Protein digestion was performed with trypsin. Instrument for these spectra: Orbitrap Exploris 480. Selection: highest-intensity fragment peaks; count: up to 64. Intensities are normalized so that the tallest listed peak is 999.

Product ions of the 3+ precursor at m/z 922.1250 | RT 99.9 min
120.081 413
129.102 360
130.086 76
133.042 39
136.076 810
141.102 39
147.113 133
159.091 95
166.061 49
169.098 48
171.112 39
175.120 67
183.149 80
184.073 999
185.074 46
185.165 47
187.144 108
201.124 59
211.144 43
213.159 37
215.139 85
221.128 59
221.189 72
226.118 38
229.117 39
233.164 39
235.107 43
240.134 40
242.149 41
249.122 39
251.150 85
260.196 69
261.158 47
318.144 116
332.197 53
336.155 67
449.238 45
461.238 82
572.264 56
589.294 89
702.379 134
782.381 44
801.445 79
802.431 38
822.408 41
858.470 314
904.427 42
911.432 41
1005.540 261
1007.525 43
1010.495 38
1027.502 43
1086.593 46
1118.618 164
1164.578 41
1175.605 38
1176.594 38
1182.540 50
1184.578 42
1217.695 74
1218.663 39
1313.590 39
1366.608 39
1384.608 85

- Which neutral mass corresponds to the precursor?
  The m/z less the proton mass (1.00728), all multiplied by 3, is 2763.353 Da.

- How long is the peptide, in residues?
  A total of 25 residues.

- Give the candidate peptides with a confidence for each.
  ATYLFGEEVN[+0.9840]GMAYVLFGVIQEGQK 0.95

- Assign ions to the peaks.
  120.081 (imm. F), 129.102 (y1-18), 130.086 (y1-17), 136.076 (imm. Y), 147.113 (y1), 185.165 (int. VL-28), 201.124 (int. EV-28), 213.159 (int. VL), 229.117 (int. EV), 233.164 (int. LF-28), 235.107 (int. AY), 242.149 (int. IQ), 261.158 (int. LF), 318.144 (b3-18), 332.197 (y3), 336.155 (b3), 449.238 (b4), 461.238 (y4), 572.264 (y5-17), 589.294 (y5), 702.379 (y6), 782.381 (b7), 801.445 (y7), 858.470 (y8), 911.432 (b8), 1005.540 (y9), 1010.495 (b9), 1118.618 (y10), 1182.540 (b11), 1217.695 (y11), 1313.590 (b12), 1366.608 (b13-18), 1384.608 (b13)

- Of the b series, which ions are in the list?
  b3, b4, b7, b8, b9, b11, b12 and b13.

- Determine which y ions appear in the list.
  y1, y3, y4, y5, y6, y7, y8, y9, y10 and y11.

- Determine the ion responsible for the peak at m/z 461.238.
  The identity of the m/z 461.238 peak is y4: the last 4 residues (EGQK), charge 1+.